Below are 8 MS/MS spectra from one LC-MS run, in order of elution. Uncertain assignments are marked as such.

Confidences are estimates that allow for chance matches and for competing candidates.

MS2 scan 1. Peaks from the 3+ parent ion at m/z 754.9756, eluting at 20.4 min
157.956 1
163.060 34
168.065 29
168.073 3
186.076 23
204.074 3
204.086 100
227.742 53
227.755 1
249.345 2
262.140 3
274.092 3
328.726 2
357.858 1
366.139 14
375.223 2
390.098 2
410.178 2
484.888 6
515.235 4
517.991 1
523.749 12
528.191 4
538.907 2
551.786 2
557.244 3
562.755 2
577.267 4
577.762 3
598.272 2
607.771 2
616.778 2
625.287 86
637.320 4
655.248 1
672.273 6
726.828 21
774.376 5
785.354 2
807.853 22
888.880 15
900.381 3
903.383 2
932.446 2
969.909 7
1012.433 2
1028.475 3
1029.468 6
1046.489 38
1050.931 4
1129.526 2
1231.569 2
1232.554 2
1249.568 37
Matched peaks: 262.140 y2 +DK, 375.223 y3 +I, 637.320 y5 +FD, 774.376 y6 +H, 932.446 y8 +GT, 410.178 b4, 557.244 b5 +F, 672.273 b6 +D, 785.354 b7 +I, 900.381 b8 +D, 655.248 b6-NH3, 168.065 oxonium HexNAc-2H2O, 186.076 oxonium HexNAc-H2O, 204.086 oxonium HexNAc, 366.139 oxonium HexHexNAc, 484.888 Y2³⁺, 523.749 Y0²⁺, 528.191 oxonium Hex2HexNAc, 538.907 Y3³⁺, 625.287 Y1²⁺, 726.828 Y2²⁺, 807.853 Y3²⁺, 888.880 Y4²⁺, 969.909 Y5²⁺, 1046.489 Y0, 1249.568 Y1
Best match: N(HexNAc2Hex5)GTHFDIDK, 0.90
Matched intensity: 75%

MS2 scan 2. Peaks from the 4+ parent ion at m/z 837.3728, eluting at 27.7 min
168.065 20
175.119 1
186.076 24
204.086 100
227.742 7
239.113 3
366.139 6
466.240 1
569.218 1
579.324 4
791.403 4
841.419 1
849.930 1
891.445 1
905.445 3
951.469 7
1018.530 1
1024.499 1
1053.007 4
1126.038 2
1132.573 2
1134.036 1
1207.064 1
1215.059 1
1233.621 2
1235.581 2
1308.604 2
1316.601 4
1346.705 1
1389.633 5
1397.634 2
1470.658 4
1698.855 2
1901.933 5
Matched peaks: 175.119 y1 +R, 579.324 y4 +LQY, 791.403 y6 +PD, 905.445 y7 +N, 1018.530 y8 +L, 1132.573 y9 +N, 1346.705 y11 +LT, 239.113 b2 +TH, 466.240 b4 +NL, 1233.621 b11, 168.065 oxonium HexNAc-2H2O, 186.076 oxonium HexNAc-H2O, 204.086 oxonium HexNAc, 366.139 oxonium HexHexNAc, 849.930 Y0²⁺, 951.469 Y1²⁺, 1024.499 Y1+Fuc²⁺, 1053.007 Y2²⁺, 1126.038 Y2+Fuc²⁺, 1134.036 Y3²⁺, 1215.059 Y4²⁺, 1698.855 Y0, 1901.933 Y1
Best match: THN(HexNAc5Hex3Fuc1)LTNLNPDLQYR, 0.90
Matched intensity: 87%

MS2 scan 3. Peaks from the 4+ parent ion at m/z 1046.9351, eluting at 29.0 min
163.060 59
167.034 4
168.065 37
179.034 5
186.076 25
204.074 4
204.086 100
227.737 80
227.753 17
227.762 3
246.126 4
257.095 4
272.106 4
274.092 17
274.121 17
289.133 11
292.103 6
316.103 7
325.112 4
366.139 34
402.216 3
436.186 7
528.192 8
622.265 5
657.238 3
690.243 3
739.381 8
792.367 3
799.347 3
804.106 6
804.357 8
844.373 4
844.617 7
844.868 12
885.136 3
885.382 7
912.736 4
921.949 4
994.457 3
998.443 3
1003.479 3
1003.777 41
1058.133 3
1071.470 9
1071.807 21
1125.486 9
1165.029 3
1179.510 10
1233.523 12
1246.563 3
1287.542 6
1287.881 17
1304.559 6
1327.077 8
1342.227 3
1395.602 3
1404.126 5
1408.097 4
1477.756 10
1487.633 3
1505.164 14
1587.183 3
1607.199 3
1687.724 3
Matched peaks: 436.186 y3 +C(cam)EK, 622.265 y4 +W, 792.367 y6 +GL, 994.457 y8 +TT, 274.121 b2 +IC(cam), 402.216 b3 +K, 844.373 b21³⁺, 246.126 a2, 168.065 oxonium HexNAc-2H2O, 186.076 oxonium HexNAc-H2O, 204.086 oxonium HexNAc, 366.139 oxonium HexHexNAc, 528.192 oxonium Hex2HexNAc, 1003.777 Y1³⁺, 1071.470 Y2³⁺, 1125.486 Y3³⁺, 1179.510 Y4³⁺, 1233.523 Y5³⁺, 1505.164 Y1²⁺, 1687.724 Y3²⁺, 289.133 C(cam)K internal, 1071.807 Y2³⁺ iso1
Best match: IC(cam)KPESGEC(cam)INC(cam)LHNTTGLWC(cam)EK, glycosylated (about 1378 Da of glycan, composition uncertain), 0.90

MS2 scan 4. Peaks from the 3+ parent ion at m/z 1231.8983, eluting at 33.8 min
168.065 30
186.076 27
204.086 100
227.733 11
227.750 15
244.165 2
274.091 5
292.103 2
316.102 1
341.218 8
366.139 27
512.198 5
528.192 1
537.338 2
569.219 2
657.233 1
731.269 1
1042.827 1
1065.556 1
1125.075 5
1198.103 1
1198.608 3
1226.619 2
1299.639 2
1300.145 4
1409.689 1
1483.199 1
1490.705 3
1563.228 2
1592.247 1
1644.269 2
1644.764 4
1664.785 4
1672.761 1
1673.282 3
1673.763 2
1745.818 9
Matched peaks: -
Best match: unassigned

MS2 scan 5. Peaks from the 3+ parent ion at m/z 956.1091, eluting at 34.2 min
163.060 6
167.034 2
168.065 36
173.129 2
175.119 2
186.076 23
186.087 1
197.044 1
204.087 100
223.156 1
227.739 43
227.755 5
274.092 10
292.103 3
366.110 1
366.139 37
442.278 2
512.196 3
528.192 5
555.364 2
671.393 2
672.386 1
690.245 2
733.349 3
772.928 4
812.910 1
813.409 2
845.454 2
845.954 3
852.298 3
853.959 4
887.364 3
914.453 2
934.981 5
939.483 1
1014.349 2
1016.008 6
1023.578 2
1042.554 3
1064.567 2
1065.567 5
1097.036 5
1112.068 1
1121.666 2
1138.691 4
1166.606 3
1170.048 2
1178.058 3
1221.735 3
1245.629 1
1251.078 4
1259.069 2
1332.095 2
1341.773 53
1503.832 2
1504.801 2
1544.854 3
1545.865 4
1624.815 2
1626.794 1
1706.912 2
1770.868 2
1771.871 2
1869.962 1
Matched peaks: 175.119 y1 +R, 442.278 y4 +GPL, 555.364 y5 +L, 186.087 b2 +AN, 168.065 oxonium HexNAc-2H2O, 186.076 oxonium HexNAc-H2O, 204.087 oxonium HexNAc, 366.139 oxonium HexHexNAc, 512.196 oxonium HexHexNAcFuc, 528.192 oxonium Hex2HexNAc, 671.393 Y1²⁺, 772.928 Y2²⁺, 845.954 Y2+Fuc²⁺, 853.959 Y3²⁺, 934.981 Y4²⁺, 1016.008 Y5²⁺, 1138.691 Y0, 1341.773 Y1, 1544.854 Y2, 1706.912 Y3, 1545.865 Y2 iso1
Best match: ANATLLLGPLR with an N-glycan of about 1728 Da, composition not settled, 0.90

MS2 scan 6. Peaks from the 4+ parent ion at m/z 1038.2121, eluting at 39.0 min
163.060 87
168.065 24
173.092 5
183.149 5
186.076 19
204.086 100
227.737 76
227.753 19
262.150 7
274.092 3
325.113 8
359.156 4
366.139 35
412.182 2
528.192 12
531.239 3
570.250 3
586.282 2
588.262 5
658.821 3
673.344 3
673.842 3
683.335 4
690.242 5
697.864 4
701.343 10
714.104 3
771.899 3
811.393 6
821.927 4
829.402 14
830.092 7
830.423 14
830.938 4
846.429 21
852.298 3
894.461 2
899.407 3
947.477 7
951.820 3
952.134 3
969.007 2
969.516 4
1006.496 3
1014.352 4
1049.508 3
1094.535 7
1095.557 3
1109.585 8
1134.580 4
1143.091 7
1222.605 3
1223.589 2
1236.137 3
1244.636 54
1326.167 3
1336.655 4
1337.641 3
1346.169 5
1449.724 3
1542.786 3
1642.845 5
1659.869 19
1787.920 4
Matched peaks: 262.150 y2 +SR, 173.092 b2 +TA, 359.156 b4 +AD, 531.239 b6 +AT, 588.262 b7 +G, 701.343 b8 +L, 829.402 b9 +Q, 1642.845 b16, 412.182 b5-H2O, 570.250 b7-H2O, 683.335 b8-H2O, 811.393 b9-H2O, 168.065 oxonium HexNAc-2H2O, 186.076 oxonium HexNAc-H2O, 204.086 oxonium HexNAc, 366.139 oxonium HexHexNAc, 528.192 oxonium Hex2HexNAc, 714.104 Y3⁴⁺, 830.092 Y1³⁺, 1143.091 Y0²⁺, 1244.636 Y1²⁺, 1346.169 Y2²⁺, 830.423 Y1³⁺ iso1
Best match: TAADATGLQPILNQFTPAN(HexNAc2Hex9)VSR, 0.90
Matched intensity: 49%

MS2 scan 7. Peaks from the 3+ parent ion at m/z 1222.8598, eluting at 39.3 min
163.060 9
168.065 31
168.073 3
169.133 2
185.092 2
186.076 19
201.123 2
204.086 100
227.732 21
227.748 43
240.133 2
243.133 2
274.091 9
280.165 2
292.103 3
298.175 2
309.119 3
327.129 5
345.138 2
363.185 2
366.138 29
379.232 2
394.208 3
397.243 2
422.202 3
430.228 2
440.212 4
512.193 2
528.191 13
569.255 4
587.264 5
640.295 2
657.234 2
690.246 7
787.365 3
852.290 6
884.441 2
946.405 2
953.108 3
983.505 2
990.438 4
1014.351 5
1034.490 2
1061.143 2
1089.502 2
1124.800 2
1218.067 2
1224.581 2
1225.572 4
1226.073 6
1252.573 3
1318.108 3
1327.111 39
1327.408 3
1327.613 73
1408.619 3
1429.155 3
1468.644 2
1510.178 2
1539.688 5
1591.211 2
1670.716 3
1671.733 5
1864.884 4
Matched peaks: 363.185 y3 +DTK, 640.295 y5 +YN, 787.365 y6 +F, 345.138 b4, 587.264 b6 +LE, 884.441 b9 +PVT, 983.505 b10 +V, 327.129 b4-H2O, 440.212 b5-H2O, 569.255 b6-H2O, 168.065 oxonium HexNAc-2H2O, 186.076 oxonium HexNAc-H2O, 204.086 oxonium HexNAc, 366.138 oxonium HexHexNAc, 528.191 oxonium Hex2HexNAc, 1225.572 Y0²⁺, 1327.111 Y1²⁺, 1671.733 Y5²⁺, 201.123 SL internal, 243.133 LE internal, 280.165 PVT-H2O internal, 298.175 PVT internal, 397.243 PVTV internal, 1226.073 Y0²⁺ iso1, 1327.613 Y1²⁺ iso1
Best match: EAGSLEPVTVMGTEYVFYNDTK, glycosylated (about 1216 Da of glycan, composition uncertain), 0.90

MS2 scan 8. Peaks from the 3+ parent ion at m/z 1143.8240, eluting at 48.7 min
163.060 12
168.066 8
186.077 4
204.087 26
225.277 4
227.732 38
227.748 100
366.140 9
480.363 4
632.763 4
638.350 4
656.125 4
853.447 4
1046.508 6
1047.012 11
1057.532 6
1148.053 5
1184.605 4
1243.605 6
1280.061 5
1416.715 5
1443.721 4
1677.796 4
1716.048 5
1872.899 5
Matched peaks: 853.447 y7, 1057.532 y9 +GF, 1243.605 y10 +W, 1443.721 y12 +SI, 168.066 oxonium HexNAc-2H2O, 186.077 oxonium HexNAc-H2O, 204.087 oxonium HexNAc, 366.140 oxonium HexHexNAc, 1046.508 Y1²⁺, 1148.053 Y2²⁺, 1047.012 Y1²⁺ iso1
Best match: SMN(HexNAc2Hex7)ISIWGFTESFLTR, 0.90
Matched intensity: 31%

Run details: Digestion enzyme: trypsin. Fragmentation was carried out by HCD.